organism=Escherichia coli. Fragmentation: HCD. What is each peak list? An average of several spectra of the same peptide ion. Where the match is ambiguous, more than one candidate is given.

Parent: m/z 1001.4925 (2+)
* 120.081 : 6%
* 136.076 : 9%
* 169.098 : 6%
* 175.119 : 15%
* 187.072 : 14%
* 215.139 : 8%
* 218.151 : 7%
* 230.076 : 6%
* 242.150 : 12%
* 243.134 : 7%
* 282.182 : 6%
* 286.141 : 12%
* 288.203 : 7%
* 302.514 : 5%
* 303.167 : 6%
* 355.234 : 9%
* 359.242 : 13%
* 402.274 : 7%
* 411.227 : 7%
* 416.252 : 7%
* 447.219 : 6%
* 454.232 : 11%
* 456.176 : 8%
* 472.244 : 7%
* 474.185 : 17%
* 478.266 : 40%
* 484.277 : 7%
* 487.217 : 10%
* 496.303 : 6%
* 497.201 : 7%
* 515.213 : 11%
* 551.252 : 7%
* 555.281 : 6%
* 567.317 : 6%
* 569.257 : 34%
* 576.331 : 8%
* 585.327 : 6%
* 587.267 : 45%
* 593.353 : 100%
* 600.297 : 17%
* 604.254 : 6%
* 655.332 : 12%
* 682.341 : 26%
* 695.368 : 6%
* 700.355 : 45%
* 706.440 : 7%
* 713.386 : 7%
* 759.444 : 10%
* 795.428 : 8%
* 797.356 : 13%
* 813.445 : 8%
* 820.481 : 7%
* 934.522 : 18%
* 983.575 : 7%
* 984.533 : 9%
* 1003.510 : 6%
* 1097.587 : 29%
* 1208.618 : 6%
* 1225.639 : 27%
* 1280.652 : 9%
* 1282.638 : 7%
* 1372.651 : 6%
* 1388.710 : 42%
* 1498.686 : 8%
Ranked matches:
- GEVNDVYQYNNIPHALR, probability 0.99
Elemental formula: C88H132N26O28
Calculated monoisotopic mass: 2000.9704 Da
What each peak is:
- 136.076: Y immonium
- 175.119: y1
- 187.072: b2
- 286.141: b3
- 288.203: y2
- 359.242: y3
- 487.217: a5
- 496.303: y4
- 497.201: b5-18
- 515.213: b5
- 576.331: y5-17
- 593.353: y5
- 706.440: y6
- 820.481: y7
- 934.522: y8
- 1097.587: y9
- 1208.618: y10-17
- 1225.639: y10
- 1388.710: y11